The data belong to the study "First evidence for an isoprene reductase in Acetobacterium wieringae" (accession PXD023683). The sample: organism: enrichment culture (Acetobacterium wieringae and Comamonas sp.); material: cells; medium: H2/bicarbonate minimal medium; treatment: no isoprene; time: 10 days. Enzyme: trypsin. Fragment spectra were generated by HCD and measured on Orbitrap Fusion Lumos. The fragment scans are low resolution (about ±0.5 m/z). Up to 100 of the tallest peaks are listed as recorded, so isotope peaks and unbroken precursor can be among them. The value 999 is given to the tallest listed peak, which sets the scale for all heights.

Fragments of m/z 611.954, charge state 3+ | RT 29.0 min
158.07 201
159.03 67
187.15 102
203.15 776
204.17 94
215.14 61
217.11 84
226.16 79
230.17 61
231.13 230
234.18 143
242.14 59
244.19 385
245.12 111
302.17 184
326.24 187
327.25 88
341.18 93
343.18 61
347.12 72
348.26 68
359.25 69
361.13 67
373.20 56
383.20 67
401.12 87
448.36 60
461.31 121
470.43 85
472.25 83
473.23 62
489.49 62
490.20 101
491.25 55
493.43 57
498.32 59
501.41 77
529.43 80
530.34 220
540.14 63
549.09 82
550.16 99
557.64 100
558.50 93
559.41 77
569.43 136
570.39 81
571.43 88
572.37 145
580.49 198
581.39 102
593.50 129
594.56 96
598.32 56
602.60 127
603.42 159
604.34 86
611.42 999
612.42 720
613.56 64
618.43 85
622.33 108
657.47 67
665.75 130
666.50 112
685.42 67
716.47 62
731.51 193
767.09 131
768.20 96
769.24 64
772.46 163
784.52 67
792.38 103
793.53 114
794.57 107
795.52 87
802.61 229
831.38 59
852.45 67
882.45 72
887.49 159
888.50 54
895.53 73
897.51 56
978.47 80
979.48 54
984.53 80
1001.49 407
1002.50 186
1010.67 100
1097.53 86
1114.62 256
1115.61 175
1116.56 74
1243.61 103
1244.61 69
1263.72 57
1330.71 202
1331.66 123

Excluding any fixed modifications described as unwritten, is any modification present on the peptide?
No.

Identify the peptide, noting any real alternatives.
MVAAMSEINDSSHNISK [0.99]

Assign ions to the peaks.
203.15 [a2], 231.13 [b2], 234.18 [y2], 302.17 [b3], 343.18 [y6++], 373.20 [b4], 461.31 [y4], 501.41 [y9++], 598.32 [y5], 622.33 [y11++], 685.42 [y6], 731.51 [y13++], 767.09 [y14++], 772.46 [y7], 802.61 [y15++], 887.49 [y8], 888.50 [y8 isotope], 984.53 [y9-NH3], 1001.49 [y9], 1002.50 [y9 isotope], 1114.62 [y10], 1115.61 [y10 isotope], 1243.61 [y11], 1244.61 [y11 isotope], 1330.71 [y12], 1331.66 [y12 isotope]

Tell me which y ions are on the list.
y2, y4, y5, y6, y7, y8, y9, y10, y11, y12, y13, y14 and y15.

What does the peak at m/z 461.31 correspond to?
For m/z 461.31, the assignment is y4: the last 4 residues (NISK), charge 1+.